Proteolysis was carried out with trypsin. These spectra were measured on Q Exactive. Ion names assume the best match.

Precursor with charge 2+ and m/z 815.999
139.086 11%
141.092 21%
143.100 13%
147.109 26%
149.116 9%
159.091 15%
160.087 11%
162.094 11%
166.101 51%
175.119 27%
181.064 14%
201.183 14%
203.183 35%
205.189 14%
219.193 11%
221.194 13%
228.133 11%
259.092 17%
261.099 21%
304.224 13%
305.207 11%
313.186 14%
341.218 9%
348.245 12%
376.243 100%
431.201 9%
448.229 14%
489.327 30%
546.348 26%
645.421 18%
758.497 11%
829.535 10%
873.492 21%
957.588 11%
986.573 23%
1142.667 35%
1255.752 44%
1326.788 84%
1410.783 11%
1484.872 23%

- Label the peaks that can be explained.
  y1 = 175.12 | y3 = 448.23 | y7 = 873.49 | y8 = 986.57 | y10 = 1142.67 | y11 = 1255.75 | b1 = 376.24 | b2 = 489.33 | b3 = 546.35 | b4 = 645.42 | b5 = 758.50 | b6 = 829.54 | b7 = 957.59 | y3-NH3 = 431.20 | int. LAQ = 313.19 | int. GVLA = 341.22 | W immonium = 159.09

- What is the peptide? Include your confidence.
  (itraq8)-ALGVLAQLIWSR
Confidence: 99%

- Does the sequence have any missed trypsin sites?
  It has none.